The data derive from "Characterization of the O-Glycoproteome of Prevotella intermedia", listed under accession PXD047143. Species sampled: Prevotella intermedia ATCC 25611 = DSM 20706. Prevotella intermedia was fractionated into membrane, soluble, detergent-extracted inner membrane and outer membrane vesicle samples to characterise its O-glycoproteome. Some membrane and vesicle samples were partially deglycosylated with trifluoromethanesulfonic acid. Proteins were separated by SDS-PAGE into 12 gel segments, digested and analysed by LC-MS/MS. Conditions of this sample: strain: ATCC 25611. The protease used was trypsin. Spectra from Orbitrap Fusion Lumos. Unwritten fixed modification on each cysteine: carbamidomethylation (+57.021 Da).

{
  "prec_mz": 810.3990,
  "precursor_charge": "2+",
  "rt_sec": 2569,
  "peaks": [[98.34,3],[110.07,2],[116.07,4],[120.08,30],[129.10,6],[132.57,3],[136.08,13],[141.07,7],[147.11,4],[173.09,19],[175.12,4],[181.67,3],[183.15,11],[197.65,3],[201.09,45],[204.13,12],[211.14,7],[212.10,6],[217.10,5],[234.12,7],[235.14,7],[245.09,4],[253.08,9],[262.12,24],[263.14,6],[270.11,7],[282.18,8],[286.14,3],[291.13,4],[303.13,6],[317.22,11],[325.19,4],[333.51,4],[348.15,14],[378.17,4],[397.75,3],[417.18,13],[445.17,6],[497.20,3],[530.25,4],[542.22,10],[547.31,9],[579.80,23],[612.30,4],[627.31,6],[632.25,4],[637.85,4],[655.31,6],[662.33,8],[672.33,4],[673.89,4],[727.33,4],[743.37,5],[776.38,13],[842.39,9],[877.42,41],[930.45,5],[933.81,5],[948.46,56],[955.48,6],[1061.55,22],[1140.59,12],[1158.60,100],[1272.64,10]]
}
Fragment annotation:
imm. F 120.08
y1-H2O+ 129.10
y1+ 147.11
a2+ 173.09
internal-PL-CO 183.15
b2+ 201.09
y2+ 204.13
internal-PL 211.14
internal-NP 212.10
internal-FN-CO 234.12
internal-FN 262.12
internal-E(+14.02)F-CO 263.14
internal-PLA 282.18
internal-E(+14.02)F 291.13
y3+ 317.22
internal-NPL 325.19
b3+ 348.15
b4-NH3+ 445.17
b5-NH3+ 542.22
y5+ 547.31
y11++ 579.80
internal-PLATND 612.30
b6-NH3+ 655.31
y6+ 662.33
b6+ 672.33
b7+ 743.37
y7+ 776.38
y8+ 877.42
y9-H2O+ 930.45
y9+ 948.46
y10+ 1061.55
y11-H2O+ 1140.59
y11+ 1158.60
y12+ 1272.64
Likeliest peptide: GE(+14.02)FNPLATNDTELGK
Confidence: good
PTMs: methylation on E2
Elemental formula: C70H110N18O26
Bond coverage: 12 of 14
Neutral mass: 1618.783 Da
Order not shown by the fragments: G1-E2, T11-E12